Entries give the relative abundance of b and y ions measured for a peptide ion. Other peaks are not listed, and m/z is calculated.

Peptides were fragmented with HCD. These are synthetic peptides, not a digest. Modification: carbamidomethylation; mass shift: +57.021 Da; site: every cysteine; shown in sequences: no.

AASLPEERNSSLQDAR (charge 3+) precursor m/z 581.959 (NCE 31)
143.081 9 b2
175.119 3 y1
230.114 11 b3
246.156 16 y2
343.198 1 b4
489.242 2 y4
523.771 2 y9^2+
528.259 1 b10^2+
569.293 1 b6
588.292 9 y10^2+
652.813 2 y11^2+
692.347 2 b13^2+
698.336 1 b7
701.339 100 y12^2+
757.882 7 y13^2+
801.398 34 y14^2+
836.916 5 y15^2+

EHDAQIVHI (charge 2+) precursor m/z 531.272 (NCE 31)
132.102 1 y1
267.109 45 b2
269.161 100 y2
368.229 18 y3
382.136 14 b3
453.173 5 b4
465.725 12 b8^2+
466.751 29 y8^2+
481.313 8 y4
581.231 22 b5
609.372 4 y5
680.409 15 y6
694.315 28 b6
793.384 26 b7
795.436 39 y7
930.443 1 b8

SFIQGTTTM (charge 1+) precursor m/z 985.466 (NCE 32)
150.058 5 y1
235.108 100 b2
251.106 25 y2
348.192 44 b3
352.154 22 y3
453.201 11 y4
476.250 11 b4
533.272 17 b5
634.320 6 b6
638.281 11 y6

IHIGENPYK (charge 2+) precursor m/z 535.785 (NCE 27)
147.113 5 y1
251.150 77 b2
310.176 2 y2
332.674 1 b6^2+
364.234 22 b3
381.201 2 b7^2+
407.229 10 y3
421.256 1 b4
479.243 96 y8^2+
521.272 6 y4
550.298 2 b5
650.314 2 y5
664.341 11 b6
707.336 47 y6
761.394 1 b7
820.420 100 y7
924.457 4 b8
957.479 3 y8

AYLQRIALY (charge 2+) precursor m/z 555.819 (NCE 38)
182.081 47 y1
235.108 32 b2
295.165 17 y2
316.679 7 b5^2+
348.192 4 b3
373.221 2 b6^2+
382.227 1 y6^2+
476.250 1 b4
632.352 35 b5
635.388 17 y5
745.436 28 b6
763.446 52 y6
816.473 44 b7
876.530 100 y7
929.557 14 b8
1039.594 6 y8

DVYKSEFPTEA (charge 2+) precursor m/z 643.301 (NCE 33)
215.103 75 b2
219.098 26 y2
320.145 20 y3
378.166 19 b3
417.198 100 y4
534.256 6 b9^2+
564.266 20 y5
593.293 20 b5
722.336 48 b6
869.404 72 b7
908.436 8 y8
1067.504 16 b9
1071.499 13 y9

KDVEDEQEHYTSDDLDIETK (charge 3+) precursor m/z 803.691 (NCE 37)
147.113 59 y1
244.129 70 b2
248.160 100 y2
343.198 49 b3
377.203 32 y3
472.240 11 b4
490.287 39 y4
605.314 12 y5
718.398 13 y6
846.337 10 b14^2+
960.393 12 b16^2+
1035.484 13 y9
1083.471 9 y18^2+
1136.532 24 y10
1299.595 14 y11
1436.654 7 y12

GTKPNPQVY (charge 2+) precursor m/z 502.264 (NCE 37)
159.076 16 b2
182.081 83 y1
249.637 1 b5^2+
281.150 21 y2
287.171 6 b3
298.164 35 b6^2+
362.193 4 b7^2+
409.208 4 y3
411.727 1 b8^2+
498.267 100 b5
506.261 8 y4
595.320 7 b6
620.304 1 y5
717.357 1 y6
723.378 40 b7
822.447 6 b8
845.452 4 y7

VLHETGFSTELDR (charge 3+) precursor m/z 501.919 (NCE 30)
175.119 40 y1
213.160 3 b2
290.146 25 y2
317.164 10 y5^2+
350.219 17 b3
360.680 2 y6^2+
403.230 87 y3
436.219 2 b8^2+
479.261 15 b4
532.273 100 y4
580.309 9 b5
633.320 73 y5
637.330 52 b6
720.352 48 y6
784.399 36 b7
871.431 9 b8

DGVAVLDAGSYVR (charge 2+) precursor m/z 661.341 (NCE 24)
173.056 3 b2
175.119 4 y1
272.124 43 b3
274.187 2 y2
343.161 56 b4
437.251 3 y3
440.730 3 y8^2+
442.230 36 b5
490.264 1 y9^2+
524.283 6 y4
525.783 5 y10^2+
555.314 11 b6
575.317 1 y11^2+
581.304 24 y5
652.341 27 y6
670.341 3 b7
741.378 4 b8
767.368 60 y7
798.399 2 b9
880.452 100 y8
885.431 1 b10
979.521 35 y9
1048.495 1 b11
1050.558 38 y10
1147.563 1 b12